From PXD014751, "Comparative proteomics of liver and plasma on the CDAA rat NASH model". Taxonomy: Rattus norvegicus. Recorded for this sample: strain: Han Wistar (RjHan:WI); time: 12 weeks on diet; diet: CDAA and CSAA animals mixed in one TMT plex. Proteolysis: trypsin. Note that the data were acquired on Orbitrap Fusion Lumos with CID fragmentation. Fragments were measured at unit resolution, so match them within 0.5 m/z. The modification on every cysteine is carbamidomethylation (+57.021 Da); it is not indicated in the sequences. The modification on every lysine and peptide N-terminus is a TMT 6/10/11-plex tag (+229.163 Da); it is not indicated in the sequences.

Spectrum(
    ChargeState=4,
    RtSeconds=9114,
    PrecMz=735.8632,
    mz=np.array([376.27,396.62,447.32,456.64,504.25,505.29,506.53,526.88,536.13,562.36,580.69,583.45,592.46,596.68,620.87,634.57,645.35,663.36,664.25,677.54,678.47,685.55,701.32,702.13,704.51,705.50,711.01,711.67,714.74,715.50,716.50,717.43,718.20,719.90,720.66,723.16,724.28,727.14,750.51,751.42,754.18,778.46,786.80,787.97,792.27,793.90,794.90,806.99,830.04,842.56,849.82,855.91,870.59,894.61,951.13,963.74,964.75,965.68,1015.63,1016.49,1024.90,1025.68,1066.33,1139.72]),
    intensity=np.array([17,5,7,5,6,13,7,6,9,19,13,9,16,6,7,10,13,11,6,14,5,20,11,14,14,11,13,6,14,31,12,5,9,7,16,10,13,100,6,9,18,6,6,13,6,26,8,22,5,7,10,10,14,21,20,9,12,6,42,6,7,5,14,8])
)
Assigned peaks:
* 376.27 = y1
* 505.29 = y2
* 562.36 = y3
* 663.36 = y4
* 536.13 = b7++
* 592.46 = b8++
* 620.87 = b9++
* 685.55 = b10++
* 830.04 = b12++
* 894.61 = b13++
* 951.13 = b14++
* 1015.63 = b15++
* 1066.33 = b16++
* 1139.72 = b17++
* 645.35 = y4-H2O
* 664.25 = y4 M+1
Candidate: VIHNEFTLGEECELETM(ox)TGEK (99%)
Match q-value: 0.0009
From protein: Fatty acid-binding protein, liver (Fabp1, P02692)
Position in protein: 58-78
Protein's organism: Rattus norvegicus
Observed mass: 2939.424 Da
Order not shown by the fragments: V1-T7, E11-C12